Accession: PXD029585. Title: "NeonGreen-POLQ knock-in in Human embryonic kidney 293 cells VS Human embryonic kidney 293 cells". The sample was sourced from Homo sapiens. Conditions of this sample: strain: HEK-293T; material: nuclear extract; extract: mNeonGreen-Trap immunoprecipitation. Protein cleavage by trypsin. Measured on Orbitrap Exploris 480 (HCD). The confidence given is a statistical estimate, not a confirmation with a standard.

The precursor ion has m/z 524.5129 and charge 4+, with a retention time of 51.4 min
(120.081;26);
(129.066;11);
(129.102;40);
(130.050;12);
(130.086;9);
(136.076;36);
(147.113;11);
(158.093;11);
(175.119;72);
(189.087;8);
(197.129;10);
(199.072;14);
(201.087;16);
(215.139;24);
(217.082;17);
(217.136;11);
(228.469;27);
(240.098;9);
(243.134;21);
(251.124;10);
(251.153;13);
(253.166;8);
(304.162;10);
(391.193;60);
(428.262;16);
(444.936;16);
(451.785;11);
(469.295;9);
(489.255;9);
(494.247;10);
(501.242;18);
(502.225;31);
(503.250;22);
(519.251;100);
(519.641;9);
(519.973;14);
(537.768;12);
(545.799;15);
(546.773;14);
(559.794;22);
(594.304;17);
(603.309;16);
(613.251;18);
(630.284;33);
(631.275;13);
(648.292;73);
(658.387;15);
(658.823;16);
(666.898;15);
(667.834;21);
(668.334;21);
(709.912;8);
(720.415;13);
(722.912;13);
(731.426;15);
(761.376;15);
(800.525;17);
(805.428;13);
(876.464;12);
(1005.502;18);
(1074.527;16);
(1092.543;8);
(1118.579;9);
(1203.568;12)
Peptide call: LRDKYEAELSELEQSER
Est. probability: 0.99
PTMs: none
Elemental formula: C88H143N25O34
Calculated monoisotopic mass: 2094.0229 Da
Precursor mass error: -0.2 ppm
Explained intensity: 64%
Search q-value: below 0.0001
Taxon: Homo sapiens
Measured neutral mass: 2094.022 Da
Assigned peaks: {"175.119": "y(1)", "304.162": "y(2)", "391.193": "y(3)", "519.251": "y(4)", "648.292": "y(5)", "761.376": "y(6)", "805.428": "b(6)", "876.464": "b(7)", "1005.502": "b(8)", "503.250": "b(8) 2+", "1118.579": "b(9)", "559.794": "b(9) 2+", "603.309": "b(10) 2+", "667.834": "b(11) 2+", "158.093": "y(1)-NH3", "501.242": "y(4)-H2O", "502.225": "y(4)-NH3", "251.124": "y(4)-H2O 2+", "630.284": "y(5)-H2O", "631.275": "y(5)-NH3", "253.166": "b(2)-NH3", "494.247": "b(8)-H2O 2+", "594.304": "b(10)-H2O 2+", "658.823": "b(11)-H2O 2+", "189.087": "int. SE-CO", "199.072": "int. SE-H2O", "201.087": "int. EA", "215.139": "int. EL-CO", "217.082": "int. SE", "243.134": "int. EL", "136.076": "Y immonium", "668.334": "b(11) 2+ isotope"}